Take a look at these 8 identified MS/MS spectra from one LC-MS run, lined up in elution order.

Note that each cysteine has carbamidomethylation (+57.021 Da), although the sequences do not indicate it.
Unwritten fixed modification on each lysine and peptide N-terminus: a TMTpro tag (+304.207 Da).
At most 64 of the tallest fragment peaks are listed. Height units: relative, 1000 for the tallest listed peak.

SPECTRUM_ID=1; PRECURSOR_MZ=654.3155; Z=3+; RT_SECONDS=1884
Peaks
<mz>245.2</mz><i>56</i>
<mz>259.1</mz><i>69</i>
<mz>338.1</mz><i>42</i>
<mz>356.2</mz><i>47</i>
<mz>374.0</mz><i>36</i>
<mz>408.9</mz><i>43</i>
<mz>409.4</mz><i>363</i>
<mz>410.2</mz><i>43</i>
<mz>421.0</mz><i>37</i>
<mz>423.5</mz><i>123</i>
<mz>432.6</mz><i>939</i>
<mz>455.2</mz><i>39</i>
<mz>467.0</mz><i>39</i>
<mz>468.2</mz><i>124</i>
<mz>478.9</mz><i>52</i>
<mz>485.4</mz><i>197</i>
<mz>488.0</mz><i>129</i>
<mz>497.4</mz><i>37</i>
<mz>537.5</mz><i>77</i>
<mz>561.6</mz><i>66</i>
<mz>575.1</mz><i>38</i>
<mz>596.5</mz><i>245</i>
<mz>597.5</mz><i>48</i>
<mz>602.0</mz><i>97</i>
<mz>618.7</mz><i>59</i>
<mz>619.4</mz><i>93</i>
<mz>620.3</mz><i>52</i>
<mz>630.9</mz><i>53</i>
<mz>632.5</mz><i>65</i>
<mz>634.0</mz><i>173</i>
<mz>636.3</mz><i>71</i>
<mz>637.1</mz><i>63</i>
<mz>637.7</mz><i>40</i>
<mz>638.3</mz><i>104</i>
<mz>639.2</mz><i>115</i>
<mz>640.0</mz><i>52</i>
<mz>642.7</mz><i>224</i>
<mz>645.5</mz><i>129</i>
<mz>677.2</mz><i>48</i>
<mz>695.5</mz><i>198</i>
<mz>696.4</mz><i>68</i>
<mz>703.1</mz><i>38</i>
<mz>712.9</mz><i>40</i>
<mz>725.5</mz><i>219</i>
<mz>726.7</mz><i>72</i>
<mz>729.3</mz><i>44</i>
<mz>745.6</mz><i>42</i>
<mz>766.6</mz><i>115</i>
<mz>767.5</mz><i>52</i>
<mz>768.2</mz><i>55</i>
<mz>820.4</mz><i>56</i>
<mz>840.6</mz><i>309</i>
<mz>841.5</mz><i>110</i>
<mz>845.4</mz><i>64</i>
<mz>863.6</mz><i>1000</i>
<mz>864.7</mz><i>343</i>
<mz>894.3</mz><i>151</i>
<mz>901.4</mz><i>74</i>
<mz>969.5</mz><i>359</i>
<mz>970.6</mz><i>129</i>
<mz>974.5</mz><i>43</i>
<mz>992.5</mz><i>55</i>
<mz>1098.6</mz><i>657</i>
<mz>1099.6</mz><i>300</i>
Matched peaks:
- 409.4: y(3) +PHR
- 537.5: y(4) +Q
- 638.3: y(5) +T
- 695.5: y(6) +G
- 766.6: y(7) +A
- 863.6: y(8) +P
- 432.6: y(8)²⁺
- 992.5: y(9) +E
- 561.6: y(10)²⁺ +E
- 468.2: b(1) +Y
- 596.5: b(2) +Q
- 725.5: b(3) +E
- 840.6: b(4) +D
- 969.5: b(5) +E
- 485.4: b(5)²⁺
- 1098.6: b(6) +E
- 634.0: b(8)²⁺ +PA
- 712.9: b(10)²⁺ +GT
- 894.3: b(13)²⁺ +QPH
- 423.5: y(8)-H2O²⁺
- 488.0: y(9)-H2O²⁺
- 410.2: y(3) iso1
- 597.5: b(2) iso1
- 696.4: y(6) iso1
- 726.7: b(3) iso1
- 767.5: y(7) iso1
- 841.5: b(4) iso1
- 864.7: y(8) iso1
- 970.6: b(5) iso1
- 1099.6: b(6) iso1
Best candidate: YQEDEEPAGTQPHR (confident)
Calculated mass: 1959.9247 Da | Backbone bonds with an ion: 12 of 13 | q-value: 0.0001

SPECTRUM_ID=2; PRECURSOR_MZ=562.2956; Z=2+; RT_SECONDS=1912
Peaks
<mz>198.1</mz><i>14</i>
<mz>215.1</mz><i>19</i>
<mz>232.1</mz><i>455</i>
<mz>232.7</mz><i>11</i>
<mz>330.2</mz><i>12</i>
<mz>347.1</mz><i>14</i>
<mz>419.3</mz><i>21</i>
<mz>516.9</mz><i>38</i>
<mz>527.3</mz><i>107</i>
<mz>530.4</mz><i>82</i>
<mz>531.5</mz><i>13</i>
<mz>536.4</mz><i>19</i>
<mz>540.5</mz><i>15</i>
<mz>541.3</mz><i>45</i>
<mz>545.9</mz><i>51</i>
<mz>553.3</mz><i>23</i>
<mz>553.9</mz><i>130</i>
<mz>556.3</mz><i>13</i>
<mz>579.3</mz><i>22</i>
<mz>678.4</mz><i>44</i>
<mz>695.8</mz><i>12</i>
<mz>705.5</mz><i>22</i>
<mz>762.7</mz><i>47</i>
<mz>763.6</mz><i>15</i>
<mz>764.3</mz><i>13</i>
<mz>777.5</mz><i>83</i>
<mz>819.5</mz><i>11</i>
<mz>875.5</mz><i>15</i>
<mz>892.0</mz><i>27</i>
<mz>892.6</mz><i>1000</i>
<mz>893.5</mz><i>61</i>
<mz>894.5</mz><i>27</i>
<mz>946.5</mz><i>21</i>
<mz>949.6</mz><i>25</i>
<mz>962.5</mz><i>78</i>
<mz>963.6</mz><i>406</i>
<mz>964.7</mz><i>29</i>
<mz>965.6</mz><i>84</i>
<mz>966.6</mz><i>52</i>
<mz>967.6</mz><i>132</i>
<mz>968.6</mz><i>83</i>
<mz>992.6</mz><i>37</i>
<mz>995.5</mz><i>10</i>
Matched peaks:
- 232.1: y(2) +GR
- 705.5: y(6)
- 419.3: b(1) +N
- 579.3: b(2) +C
- 678.4: b(3) +V
- 777.5: b(4) +V
- 892.6: b(5) +D
- 949.6: b(6) +G
- 527.3: y(5)-H2O
- 553.3: precursor-H2O²⁺
- 893.5: b(5) iso1
Best candidate: NCVVDGR (confident)
Calculated mass: 1122.5776 Da | Backbone bonds with an ion: 6 of 6 | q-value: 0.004

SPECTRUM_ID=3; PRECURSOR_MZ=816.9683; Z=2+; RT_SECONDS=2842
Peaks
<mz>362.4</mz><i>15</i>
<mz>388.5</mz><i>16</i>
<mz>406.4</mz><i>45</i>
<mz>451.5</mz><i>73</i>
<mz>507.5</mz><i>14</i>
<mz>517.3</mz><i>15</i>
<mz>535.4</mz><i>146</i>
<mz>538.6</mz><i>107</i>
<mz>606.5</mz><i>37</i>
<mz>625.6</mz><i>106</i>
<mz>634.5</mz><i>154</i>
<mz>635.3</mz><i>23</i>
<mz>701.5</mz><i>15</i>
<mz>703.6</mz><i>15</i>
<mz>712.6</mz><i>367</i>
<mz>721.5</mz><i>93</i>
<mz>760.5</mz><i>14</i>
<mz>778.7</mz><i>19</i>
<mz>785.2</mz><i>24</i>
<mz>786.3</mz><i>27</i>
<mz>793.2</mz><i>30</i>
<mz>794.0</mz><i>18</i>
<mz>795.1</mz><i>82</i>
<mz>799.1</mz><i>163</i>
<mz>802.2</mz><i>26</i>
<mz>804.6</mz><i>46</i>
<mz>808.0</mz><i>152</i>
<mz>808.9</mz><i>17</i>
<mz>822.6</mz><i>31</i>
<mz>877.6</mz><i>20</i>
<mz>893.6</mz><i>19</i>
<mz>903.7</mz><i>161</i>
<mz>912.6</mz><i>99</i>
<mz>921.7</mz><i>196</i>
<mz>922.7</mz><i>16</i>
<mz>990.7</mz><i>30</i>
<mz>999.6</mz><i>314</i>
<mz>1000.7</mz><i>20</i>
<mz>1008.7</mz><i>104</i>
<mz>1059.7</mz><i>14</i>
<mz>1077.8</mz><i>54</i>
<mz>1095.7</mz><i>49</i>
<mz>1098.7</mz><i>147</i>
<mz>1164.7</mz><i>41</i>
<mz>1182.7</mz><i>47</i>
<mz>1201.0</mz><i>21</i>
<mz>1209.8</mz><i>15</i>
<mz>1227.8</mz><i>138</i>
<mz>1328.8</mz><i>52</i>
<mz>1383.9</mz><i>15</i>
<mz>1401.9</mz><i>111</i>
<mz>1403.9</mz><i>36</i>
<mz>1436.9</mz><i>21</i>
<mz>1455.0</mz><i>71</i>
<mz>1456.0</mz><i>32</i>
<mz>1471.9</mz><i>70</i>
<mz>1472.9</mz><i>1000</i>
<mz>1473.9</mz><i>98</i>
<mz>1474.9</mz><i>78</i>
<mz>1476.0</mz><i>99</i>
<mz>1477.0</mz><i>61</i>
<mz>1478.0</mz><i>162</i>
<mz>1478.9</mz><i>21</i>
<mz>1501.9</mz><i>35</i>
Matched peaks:
- 451.5: y(1) +K
- 538.6: y(2) +S
- 625.6: y(3) +S
- 712.6: y(4) +S
- 912.6: y(6) +TV
- 999.6: y(7) +S
- 1098.7: y(8) +V
- 1227.8: y(9) +E
- 406.4: b(1) +T
- 535.4: b(2) +E
- 634.5: b(3) +V
- 721.5: b(4) +S
- 822.6: b(5) +T
- 921.7: b(6) +V
- 1008.7: b(7) +S
- 1095.7: b(8) +S
- 1182.7: b(9) +S
- 1209.8: y(9)-H2O
- 703.6: b(4)-H2O
- 804.6: b(5)-H2O
- 903.7: b(6)-H2O
- 990.7: b(7)-H2O
- 1077.8: b(8)-H2O
- 1164.7: b(9)-H2O
- 606.5: a(3)
- 808.0: precursor-H2O²⁺
- 635.3: b(3) iso1
- 922.7: b(6) iso1
- 1000.7: y(7) iso1
Best candidate: TEVSTVSSSK (confident)
Calculated mass: 1631.9227 Da | Backbone bonds with an ion: 9 of 9 | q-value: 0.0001

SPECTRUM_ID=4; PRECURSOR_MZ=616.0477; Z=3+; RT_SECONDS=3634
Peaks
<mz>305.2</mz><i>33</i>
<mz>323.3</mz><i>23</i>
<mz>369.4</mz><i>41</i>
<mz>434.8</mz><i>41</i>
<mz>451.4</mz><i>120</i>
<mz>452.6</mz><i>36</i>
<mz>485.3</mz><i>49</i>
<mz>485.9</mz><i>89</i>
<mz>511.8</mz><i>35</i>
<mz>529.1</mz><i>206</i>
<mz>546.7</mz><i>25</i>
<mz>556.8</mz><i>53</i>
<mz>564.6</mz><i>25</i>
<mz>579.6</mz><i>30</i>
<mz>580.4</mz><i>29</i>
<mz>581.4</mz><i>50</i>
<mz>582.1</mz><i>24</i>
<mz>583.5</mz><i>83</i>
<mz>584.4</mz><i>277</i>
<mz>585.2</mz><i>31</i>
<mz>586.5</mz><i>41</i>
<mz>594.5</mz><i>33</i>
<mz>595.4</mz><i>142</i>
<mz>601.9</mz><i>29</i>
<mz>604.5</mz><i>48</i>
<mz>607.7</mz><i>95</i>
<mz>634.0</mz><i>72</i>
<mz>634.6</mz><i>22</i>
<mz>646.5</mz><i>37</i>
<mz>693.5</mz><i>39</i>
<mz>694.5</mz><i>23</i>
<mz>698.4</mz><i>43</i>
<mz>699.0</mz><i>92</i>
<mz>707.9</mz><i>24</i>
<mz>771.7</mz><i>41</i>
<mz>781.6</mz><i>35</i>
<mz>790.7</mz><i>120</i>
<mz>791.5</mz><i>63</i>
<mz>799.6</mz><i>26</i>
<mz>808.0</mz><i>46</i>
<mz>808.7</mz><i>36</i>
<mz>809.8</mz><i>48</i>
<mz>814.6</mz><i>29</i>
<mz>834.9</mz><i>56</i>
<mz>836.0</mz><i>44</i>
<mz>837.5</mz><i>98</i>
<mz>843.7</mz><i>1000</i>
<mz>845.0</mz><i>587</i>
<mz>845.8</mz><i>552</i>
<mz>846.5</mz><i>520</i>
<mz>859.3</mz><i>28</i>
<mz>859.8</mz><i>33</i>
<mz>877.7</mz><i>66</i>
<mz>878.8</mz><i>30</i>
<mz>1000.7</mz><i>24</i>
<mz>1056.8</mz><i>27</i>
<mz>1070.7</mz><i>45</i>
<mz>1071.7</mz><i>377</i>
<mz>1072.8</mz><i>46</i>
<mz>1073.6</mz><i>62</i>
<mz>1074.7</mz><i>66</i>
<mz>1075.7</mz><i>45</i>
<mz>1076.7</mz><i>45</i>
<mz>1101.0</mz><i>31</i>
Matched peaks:
- 451.4: y(1) +K
- 580.4: y(2) +E
- 693.5: y(3) +L
- 790.7: y(4) +P
- 877.7: y(5) +S
- 1056.8: b(4)
- 529.1: b(4)²⁺
- 634.0: b(6)²⁺ +PL
- 791.5: y(4) iso1
- 878.8: y(5) iso1
Best candidate: KMTSPLEK (fairly confident)
Calculated mass: 1845.1215 Da | Backbone bonds with an ion: 5 of 7 | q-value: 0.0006

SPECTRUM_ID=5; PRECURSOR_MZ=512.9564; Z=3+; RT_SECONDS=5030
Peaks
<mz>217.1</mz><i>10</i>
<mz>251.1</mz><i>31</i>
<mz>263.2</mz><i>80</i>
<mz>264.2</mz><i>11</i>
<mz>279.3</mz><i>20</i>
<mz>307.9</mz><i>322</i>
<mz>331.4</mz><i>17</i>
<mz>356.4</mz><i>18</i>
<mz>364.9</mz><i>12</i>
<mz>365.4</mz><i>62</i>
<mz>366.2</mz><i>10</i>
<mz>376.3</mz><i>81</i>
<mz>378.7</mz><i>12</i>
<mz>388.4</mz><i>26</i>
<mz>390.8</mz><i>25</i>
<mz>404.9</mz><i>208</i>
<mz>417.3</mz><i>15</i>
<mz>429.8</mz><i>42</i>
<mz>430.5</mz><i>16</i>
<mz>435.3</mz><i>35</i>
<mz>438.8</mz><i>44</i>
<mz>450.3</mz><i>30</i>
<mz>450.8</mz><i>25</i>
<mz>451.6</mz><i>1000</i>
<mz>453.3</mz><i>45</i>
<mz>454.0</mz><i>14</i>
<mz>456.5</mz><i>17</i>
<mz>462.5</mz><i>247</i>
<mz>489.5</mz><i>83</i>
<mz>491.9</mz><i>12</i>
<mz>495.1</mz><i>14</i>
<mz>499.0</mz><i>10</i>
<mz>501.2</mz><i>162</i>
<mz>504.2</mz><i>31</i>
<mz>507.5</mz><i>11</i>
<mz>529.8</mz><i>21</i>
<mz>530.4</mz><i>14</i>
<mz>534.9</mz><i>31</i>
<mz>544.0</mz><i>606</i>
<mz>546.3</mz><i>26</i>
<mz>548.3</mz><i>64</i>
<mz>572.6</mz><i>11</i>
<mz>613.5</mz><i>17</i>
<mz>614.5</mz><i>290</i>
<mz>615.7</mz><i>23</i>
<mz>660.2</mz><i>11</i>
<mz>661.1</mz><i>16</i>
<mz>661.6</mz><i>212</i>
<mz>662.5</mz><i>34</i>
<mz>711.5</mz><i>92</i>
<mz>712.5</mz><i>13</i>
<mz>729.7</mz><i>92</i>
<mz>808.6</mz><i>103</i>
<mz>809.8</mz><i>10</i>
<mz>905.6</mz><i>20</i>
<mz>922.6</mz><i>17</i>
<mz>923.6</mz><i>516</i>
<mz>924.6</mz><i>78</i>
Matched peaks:
- 451.6: y(1) +K
- 614.5: y(2) +Y
- 307.9: y(2)²⁺
- 729.7: y(3) +D
- 365.4: y(3)²⁺
- 438.8: y(4)²⁺ +F
- 376.3: b(1) +A
- 489.5: b(2) +L
- 661.6: b(4) +GD
- 808.6: b(5) +F
- 404.9: b(5)²⁺
- 923.6: b(6) +D
- 462.5: b(6)²⁺
- 544.0: b(7)²⁺ +Y
- 711.5: y(3)-H2O
- 534.9: b(7)-H2O²⁺
- 615.7: y(2) iso1
- 662.5: b(4) iso1
- 712.5: y(3)-H2O iso1
- 924.6: b(6) iso1
Best candidate: ALGDFDYK (confident)
Calculated mass: 1535.8481 Da | Backbone bonds with an ion: 6 of 7 | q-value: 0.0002

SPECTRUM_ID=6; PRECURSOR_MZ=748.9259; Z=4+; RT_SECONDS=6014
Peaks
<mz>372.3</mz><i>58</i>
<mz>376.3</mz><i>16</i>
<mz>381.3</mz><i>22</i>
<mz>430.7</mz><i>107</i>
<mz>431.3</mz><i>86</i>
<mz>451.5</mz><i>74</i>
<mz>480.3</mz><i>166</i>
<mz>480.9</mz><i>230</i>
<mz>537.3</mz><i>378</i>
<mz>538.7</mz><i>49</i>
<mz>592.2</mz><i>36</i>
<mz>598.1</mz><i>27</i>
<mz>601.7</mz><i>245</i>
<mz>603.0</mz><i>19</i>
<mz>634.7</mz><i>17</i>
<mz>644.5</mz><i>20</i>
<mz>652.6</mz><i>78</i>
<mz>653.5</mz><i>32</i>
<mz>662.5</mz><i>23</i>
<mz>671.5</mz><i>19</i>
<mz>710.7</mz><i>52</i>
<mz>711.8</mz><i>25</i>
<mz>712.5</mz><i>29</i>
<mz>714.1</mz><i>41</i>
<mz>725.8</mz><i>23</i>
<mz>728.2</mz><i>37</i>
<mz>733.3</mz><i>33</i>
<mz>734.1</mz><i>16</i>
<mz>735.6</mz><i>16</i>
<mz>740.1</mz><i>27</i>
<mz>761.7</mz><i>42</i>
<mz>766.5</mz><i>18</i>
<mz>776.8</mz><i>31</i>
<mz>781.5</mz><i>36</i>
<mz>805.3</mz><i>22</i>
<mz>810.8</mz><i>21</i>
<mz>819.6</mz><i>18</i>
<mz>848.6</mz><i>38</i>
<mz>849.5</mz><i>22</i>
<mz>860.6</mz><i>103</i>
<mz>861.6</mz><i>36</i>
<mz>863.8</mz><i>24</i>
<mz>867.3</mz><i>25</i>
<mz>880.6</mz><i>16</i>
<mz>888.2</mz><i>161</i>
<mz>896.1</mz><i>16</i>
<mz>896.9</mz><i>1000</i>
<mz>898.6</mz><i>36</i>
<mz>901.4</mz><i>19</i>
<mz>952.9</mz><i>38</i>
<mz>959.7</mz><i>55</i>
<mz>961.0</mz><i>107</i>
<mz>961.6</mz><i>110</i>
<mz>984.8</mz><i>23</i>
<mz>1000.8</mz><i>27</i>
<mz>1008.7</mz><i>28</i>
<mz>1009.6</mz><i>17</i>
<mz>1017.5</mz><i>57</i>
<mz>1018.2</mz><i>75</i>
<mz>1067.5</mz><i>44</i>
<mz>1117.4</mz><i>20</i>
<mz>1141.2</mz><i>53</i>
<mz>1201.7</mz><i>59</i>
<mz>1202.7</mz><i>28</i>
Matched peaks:
- 451.5: y(1) +K
- 652.6: y(3) +NS
- 880.6: y(5) +EV
- 1008.7: y(6) +Q
- 712.5: y(10)²⁺
- 896.9: y(14)²⁺
- 961.0: y(15)²⁺ +E
- 662.5: b(4)
- 761.7: b(5) +V
- 860.6: b(6) +V
- 959.7: b(7) +V
- 537.3: b(8)²⁺ +L
- 601.7: b(9)²⁺ +E
- 644.5: b(4)-H2O
- 653.5: y(3) iso1
- 861.6: b(6) iso1
- 1009.6: y(6) iso1
Best candidate: AQASVVVLEPGTIQTSVQEVNSK (confident)
Calculated mass: 2991.6738 Da | Backbone bonds with an ion: 11 of 22 | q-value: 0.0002

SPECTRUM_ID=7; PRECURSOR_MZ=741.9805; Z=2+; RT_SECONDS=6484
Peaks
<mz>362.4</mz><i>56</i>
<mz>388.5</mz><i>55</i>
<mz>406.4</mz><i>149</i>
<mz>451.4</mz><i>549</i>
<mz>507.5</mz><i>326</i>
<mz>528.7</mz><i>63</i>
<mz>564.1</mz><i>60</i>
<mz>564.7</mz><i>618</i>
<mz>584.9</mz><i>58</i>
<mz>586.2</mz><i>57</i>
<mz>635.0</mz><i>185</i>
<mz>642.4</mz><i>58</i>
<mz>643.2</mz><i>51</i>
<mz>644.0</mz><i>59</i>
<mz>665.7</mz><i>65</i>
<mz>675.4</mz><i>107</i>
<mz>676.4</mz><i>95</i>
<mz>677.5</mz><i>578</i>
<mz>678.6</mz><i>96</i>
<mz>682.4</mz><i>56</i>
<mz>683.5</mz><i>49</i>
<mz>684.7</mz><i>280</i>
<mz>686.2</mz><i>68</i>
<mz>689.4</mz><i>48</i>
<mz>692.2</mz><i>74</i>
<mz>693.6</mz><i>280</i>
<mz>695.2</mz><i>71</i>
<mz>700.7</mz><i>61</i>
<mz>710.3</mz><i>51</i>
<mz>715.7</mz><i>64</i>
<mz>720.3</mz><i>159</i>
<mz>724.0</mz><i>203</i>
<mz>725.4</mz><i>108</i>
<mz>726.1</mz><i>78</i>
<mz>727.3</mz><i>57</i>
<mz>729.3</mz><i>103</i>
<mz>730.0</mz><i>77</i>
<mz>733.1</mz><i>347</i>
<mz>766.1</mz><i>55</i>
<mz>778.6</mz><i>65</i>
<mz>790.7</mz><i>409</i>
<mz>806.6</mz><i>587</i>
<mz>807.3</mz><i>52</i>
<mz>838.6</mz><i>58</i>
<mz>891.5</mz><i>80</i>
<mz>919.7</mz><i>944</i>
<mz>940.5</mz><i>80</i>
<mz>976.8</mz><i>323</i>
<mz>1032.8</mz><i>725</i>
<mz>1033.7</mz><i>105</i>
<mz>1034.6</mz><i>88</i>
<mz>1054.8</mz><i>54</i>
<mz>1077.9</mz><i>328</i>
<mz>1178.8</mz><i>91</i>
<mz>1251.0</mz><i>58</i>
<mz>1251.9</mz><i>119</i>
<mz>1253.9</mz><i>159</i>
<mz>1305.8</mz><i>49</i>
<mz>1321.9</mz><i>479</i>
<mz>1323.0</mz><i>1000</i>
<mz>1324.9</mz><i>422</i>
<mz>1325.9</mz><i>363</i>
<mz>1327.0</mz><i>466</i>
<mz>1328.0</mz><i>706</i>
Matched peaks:
- 451.4: y(1) +K
- 564.7: y(2) +L
- 677.5: y(3) +L
- 790.7: y(4) +L
- 976.8: y(5) +W
- 1077.9: y(6) +T
- 406.4: b(1) +T
- 507.5: b(2) +T
- 693.6: b(3) +W
- 806.6: b(4) +L
- 919.7: b(5) +L
- 1032.8: b(6) +L
- 675.4: b(3)-H2O
- 665.7: a(3)
- 733.1: precursor-H2O²⁺
- 678.6: y(3) iso1
- 1033.7: b(6) iso1
Best candidate: TTWLLLK (confident)
Calculated mass: 1481.9467 Da | Backbone bonds with an ion: 6 of 6 | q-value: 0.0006

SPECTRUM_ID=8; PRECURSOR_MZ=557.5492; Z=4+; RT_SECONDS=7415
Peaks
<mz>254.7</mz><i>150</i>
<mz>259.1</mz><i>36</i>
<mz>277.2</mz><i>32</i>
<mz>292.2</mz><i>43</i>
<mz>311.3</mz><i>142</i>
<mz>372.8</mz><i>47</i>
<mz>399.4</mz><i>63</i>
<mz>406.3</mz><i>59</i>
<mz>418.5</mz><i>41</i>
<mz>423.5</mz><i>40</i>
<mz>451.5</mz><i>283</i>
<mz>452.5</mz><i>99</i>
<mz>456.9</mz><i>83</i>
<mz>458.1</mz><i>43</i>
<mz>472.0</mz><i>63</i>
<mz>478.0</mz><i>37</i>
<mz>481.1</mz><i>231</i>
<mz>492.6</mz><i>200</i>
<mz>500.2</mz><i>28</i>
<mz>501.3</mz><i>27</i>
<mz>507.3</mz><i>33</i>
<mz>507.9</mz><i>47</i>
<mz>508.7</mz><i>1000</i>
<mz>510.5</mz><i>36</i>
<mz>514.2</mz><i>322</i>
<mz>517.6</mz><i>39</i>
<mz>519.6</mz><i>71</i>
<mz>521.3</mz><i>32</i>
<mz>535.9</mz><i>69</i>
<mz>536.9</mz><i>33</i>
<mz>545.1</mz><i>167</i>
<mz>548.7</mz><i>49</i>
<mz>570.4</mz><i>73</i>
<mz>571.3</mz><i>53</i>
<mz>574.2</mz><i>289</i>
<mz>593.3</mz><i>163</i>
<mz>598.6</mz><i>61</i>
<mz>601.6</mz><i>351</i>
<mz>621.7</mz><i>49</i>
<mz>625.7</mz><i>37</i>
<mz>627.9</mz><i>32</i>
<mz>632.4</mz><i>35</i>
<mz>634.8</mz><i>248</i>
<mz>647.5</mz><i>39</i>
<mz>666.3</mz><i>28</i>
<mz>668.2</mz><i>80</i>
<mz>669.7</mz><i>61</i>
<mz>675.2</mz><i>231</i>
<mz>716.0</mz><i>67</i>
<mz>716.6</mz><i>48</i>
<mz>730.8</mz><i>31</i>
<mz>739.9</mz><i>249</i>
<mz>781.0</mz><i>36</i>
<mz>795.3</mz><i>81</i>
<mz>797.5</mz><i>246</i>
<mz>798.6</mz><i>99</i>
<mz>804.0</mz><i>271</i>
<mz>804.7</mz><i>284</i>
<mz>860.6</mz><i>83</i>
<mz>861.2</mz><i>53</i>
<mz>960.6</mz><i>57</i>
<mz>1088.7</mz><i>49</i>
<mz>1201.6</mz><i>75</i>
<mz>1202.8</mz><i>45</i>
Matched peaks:
- 451.5: y(1) +K
- 508.7: y(2) +G
- 254.7: y(2)²⁺
- 621.7: y(3) +L
- 311.3: y(3)²⁺
- 514.2: y(6)²⁺ +FEE
- 570.4: y(7)²⁺ +L
- 634.8: y(8)²⁺ +Q
- 716.0: y(9)²⁺ +Y
- 797.5: b(4)
- 960.6: b(5) +Y
- 481.1: b(5)²⁺
- 1088.7: b(6) +Q
- 545.1: b(6)²⁺
- 1201.6: b(7) +L
- 601.6: b(7)²⁺
- 675.2: b(8)²⁺ +F
- 739.9: b(9)²⁺ +E
- 804.0: b(10)²⁺ +E
- 860.6: b(11)²⁺ +L
- 795.3: b(10)-H2O²⁺
- 798.6: b(4) iso1
Best candidate: FTDEYQLFEELGK (confident)
Calculated mass: 2226.1705 Da | Backbone bonds with an ion: 9 of 12 | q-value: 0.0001

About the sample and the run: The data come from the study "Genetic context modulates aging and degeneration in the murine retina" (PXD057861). Derived from Mus musculus. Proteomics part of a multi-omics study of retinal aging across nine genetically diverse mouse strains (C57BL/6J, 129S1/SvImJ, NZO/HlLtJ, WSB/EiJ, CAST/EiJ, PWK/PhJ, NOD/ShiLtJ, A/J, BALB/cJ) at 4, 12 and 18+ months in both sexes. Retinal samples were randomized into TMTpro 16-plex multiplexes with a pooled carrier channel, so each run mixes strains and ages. Proteins were cut into peptides with trypsin. Note that the data were acquired on Orbitrap Eclipse with CID fragmentation. Fragment m/z values are accurate only to about 0.5.